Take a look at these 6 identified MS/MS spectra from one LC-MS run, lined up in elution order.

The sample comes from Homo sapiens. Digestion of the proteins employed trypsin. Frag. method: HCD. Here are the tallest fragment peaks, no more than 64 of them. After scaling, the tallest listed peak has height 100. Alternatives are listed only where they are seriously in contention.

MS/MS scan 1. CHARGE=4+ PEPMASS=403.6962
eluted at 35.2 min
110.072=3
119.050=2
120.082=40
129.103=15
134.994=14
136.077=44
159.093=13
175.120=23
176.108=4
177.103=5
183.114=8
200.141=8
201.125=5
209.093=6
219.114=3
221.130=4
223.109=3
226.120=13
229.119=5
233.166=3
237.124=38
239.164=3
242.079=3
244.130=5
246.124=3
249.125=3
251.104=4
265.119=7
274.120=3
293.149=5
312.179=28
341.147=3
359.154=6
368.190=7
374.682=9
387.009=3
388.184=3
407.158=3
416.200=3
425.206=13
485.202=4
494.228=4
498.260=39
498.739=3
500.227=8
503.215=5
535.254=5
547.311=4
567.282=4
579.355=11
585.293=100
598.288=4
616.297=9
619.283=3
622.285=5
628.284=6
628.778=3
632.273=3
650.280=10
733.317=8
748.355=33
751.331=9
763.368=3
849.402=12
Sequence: LDKDSGFTYSWHR
P(correct): 99%
Modified residues: none; Monoisotopic mass: 1610.7478 Da; Bonds covered: 10 of 12; Source protein: SNF-related serine/threonine-protein kinase (SNRK, Q9NRH2); Precursor neutral mass: 1610.756 Da
Fragment ions: 175.120: y1, 312.179: y2, 498.260: y3, 585.293: y4, 293.149: y4++, 748.355: y5, 374.682: y5++, 849.402: y6, 425.206: y6++, 498.739: y7++, 628.284: y10++, 500.227: y12+++, 229.119: b2, 616.297: b6, 763.368: b7, 567.282: y4-H2O, 416.200: y6-H2O++, 598.288: b6-H2O, 201.125: a2, 221.130: int. FT-CO, 223.109: int. YS-CO, 237.124: int. TY-CO, 244.130: int. DK, 246.124: int. SW-CO, 249.125: int. FT, 251.104: int. YS, 265.119: int. TY, 274.120: int. SW, 388.184: int. KDSG, 407.158: int. DSGF, 110.072: immonium H, 120.082: immonium F, 136.077: immonium Y, 159.093: immonium W

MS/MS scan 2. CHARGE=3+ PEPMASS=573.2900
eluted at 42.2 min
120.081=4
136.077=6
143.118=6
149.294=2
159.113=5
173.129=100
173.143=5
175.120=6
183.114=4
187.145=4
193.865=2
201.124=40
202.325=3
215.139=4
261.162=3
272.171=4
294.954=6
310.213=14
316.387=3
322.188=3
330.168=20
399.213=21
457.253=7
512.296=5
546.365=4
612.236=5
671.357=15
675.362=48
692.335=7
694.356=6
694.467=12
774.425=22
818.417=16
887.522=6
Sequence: SLEVGDNDLVYISHR at M+1
P(correct): 85%
Modified residues: none; Monoisotopic mass: 1715.8479 Da; Bonds covered: 8 of 14; Precursor neutral mass: 1716.848 Da (M+1 peak)
Fragment ions: 175.120: y1, 399.213: y3, 512.296: y4, 675.362: y5, 774.425: y6, 887.522: y7, 694.356: y12++, 201.124: b2, 330.168: b3, 183.114: b2-H2O, 173.129: a2, 136.077: immonium Y

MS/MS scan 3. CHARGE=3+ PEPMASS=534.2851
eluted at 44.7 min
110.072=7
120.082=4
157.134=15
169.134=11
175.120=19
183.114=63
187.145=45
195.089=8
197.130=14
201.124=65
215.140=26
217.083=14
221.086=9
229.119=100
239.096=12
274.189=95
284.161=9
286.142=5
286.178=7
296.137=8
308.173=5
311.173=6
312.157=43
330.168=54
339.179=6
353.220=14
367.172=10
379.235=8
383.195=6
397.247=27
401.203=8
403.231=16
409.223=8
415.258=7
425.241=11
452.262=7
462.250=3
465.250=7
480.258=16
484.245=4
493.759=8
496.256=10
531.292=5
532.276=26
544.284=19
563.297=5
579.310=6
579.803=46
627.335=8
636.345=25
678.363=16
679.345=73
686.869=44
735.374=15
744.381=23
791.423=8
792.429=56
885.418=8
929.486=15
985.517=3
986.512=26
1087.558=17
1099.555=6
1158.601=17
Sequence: LDTLATGHLFQ(deam)EVR
P(correct): 99%
Modified residues: deamidation on Q11; Monoisotopic mass: 1599.8257 Da; Bonds covered: 13 of 13; Source protein: SNF-related serine/threonine-protein kinase (SNRK, Q9NRH2); Precursor neutral mass: 1599.833 Da
Fragment ions: 175.120: y1, 274.189: y2, 403.231: y3, 532.276: y4, 679.345: y5, 792.429: y6, 929.486: y7, 465.250: y7++, 986.512: y8, 493.759: y8++, 1087.558: y9, 544.284: y9++, 1158.601: y10, 579.803: y10++, 636.345: y11++, 686.869: y12++, 744.381: y13++, 229.119: b2, 330.168: b3, 627.335: y11-H2O++, 735.374: y13-H2O++, 312.157: b3-H2O, 425.241: b4-H2O, 201.124: a2, 187.145: int. TL-CO, 195.089: int. GH, 197.130: int. TL-H2O, 215.140: int. TL, 217.083: int. DT, 286.178: int. TLA, 296.137: int. TGH, 308.173: int. GHL, 367.172: int. ATGH, 401.203: int. DTLA, 409.223: int. TGHL, 110.072: immonium H, 120.082: immonium F

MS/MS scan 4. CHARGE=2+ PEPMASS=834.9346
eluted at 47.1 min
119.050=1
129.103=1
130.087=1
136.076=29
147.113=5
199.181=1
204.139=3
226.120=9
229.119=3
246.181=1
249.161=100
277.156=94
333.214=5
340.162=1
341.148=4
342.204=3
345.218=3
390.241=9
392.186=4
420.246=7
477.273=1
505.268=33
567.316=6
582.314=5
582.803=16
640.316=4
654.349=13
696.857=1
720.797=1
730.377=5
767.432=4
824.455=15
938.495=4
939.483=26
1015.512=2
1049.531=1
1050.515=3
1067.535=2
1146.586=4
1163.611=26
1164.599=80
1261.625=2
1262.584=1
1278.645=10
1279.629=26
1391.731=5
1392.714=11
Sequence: YIIDPQN(deam)GLSFSSVK
P(correct): 98%
Modified residues: deamidation on N7; Monoisotopic mass: 1667.8407 Da; Bonds covered: 13 of 14; Source protein: SNF-related serine/threonine-protein kinase (SNRK, Q9NRH2); Precursor neutral mass: 1667.855 Da
Fragment ions: 147.113: y1, 246.181: y2, 333.214: y3, 420.246: y4, 567.316: y5, 654.349: y6, 767.432: y7, 824.455: y8, 939.483: y9, 1067.535: y10, 1164.599: y11, 582.803: y11++, 1279.629: y12, 640.316: y12++, 1392.714: y13, 696.857: y13++, 277.156: b2, 390.241: b3, 505.268: b4, 730.377: b6, 1015.512: b9, 129.103: y1-H2O, 130.087: y1-NH3, 1049.531: y10-H2O, 1050.515: y10-NH3, 1146.586: y11-H2O, 1261.625: y12-H2O, 1262.584: y12-NH3, 249.161: a2, 477.273: a4, 226.120: int. PQ, 229.119: int. ID, 341.148: int. DPQ, 342.204: int. IID, 136.076: immonium Y

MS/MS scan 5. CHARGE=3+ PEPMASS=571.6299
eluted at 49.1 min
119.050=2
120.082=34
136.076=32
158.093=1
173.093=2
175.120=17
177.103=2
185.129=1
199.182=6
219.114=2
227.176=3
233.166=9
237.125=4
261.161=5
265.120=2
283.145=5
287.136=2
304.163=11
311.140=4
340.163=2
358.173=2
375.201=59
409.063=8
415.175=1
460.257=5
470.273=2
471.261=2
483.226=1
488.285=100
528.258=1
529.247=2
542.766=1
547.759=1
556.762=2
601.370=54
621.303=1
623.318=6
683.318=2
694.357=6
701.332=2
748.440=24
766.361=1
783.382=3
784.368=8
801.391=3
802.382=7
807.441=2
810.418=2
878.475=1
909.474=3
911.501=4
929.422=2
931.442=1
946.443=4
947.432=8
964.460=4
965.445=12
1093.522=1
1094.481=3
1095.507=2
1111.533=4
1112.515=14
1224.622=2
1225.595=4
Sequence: YN(deam)HITATYFLLAER
P(correct): 99%
Modified residues: deamidation on N2; Monoisotopic mass: 1711.8570 Da; Bonds covered: 9 of 13; Source protein: SNF-related serine/threonine-protein kinase (SNRK, Q9NRH2); Precursor neutral mass: 1711.868 Da
Fragment ions: 175.120: y1, 304.163: y2, 375.201: y3, 488.285: y4, 601.370: y5, 748.440: y6, 911.501: y7, 529.247: b4, 701.332: b6, 802.382: b7, 965.445: b8, 483.226: b8++, 1112.515: b9, 556.762: b9++, 1225.595: b10, 158.093: y1-NH3, 287.136: y2-NH3, 358.173: y3-NH3, 470.273: y4-H2O, 471.261: y4-NH3, 683.318: b6-H2O, 784.368: b7-H2O, 947.432: b8-H2O, 547.759: b9-H2O++, 173.093: int. TA, 185.129: int. LA, 199.182: int. LL-CO, 227.176: int. LL, 233.166: int. FL-CO, 237.125: int. TY-CO, 261.161: int. FL, 265.120: int. TY, 283.145: int. YF-CO, 311.140: int. YF, 120.082: immonium F, 136.076: immonium Y

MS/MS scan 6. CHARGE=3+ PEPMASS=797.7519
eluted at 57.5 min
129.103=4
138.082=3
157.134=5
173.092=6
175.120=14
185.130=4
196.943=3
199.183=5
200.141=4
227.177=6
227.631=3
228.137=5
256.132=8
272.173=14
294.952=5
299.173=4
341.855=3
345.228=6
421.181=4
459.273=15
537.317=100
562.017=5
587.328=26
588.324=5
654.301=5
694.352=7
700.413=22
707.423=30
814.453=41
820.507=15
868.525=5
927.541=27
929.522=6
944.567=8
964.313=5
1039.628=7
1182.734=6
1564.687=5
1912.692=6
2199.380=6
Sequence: SSVM(ox)LLDQMKDSLINLQNGIR
P(correct): 85%
Not ruled out: SSVMLLDQM(ox)KDSLINLQNGIR [5%]
Modified residues: oxidation on M4; Monoisotopic mass: 2390.2298 Da; Bonds covered: 8 of 20; Source protein: Protein Aster-B (GRAMD1B, Q3KR37); Precursor neutral mass: 2390.234 Da
Fragment ions under the best match: 175.120: y1, 345.228: y3, 459.273: y4, 587.328: y5, 700.413: y6, 814.453: y7, 927.541: y8, 421.181: b4, 256.132: b3-H2O